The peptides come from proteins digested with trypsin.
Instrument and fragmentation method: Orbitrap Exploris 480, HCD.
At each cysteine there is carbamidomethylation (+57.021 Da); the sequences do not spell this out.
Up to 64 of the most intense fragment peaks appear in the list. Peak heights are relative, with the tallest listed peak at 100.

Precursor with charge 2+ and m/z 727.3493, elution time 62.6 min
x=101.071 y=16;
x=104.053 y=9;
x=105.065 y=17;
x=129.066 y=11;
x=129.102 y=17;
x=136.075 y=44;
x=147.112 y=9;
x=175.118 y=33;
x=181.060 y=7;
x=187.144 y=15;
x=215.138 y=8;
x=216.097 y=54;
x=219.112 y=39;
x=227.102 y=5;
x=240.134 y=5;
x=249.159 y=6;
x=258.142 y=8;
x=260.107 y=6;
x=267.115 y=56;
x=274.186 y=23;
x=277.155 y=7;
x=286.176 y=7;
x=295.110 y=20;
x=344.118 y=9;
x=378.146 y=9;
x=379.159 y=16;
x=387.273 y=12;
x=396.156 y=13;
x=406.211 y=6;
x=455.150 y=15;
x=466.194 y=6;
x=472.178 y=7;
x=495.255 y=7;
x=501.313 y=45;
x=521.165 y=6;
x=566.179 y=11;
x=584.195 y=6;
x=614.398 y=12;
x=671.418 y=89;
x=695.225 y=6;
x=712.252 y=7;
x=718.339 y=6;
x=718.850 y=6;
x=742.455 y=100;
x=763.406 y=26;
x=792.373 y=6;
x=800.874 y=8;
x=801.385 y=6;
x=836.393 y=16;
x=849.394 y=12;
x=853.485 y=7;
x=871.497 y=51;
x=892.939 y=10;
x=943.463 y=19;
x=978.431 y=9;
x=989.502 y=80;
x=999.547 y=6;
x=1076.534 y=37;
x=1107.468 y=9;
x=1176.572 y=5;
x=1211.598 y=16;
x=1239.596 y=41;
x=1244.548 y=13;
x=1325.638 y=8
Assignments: {"y1 +R": 175.118, "y2 +V": 274.186, "y3 +I": 387.273, "y4 +N": 501.313, "y5 +I": 614.398, "y6 +G": 671.418, "y7 +A": 742.455, "y8 +E": 871.497, "y9 +Q": 999.547, "y11 +D[Dehydrated]D": 1211.598, "y12 +N": 1325.638, "b2 +GA": 129.066, "b5 +ND[Dehydrated]D": 455.150, "b7 +QE": 712.252, "y8-18": 853.485, "b6-17": 566.179, "b7-17": 695.225, "a2": 101.071}
Proposed sequence: GAND[Dehydrated]DQEAGINIVR
Assignment confidence: low
Other contenders: GANDD[Dehydrated]QEAGINIVR, low
The doubt is over which residue is modified.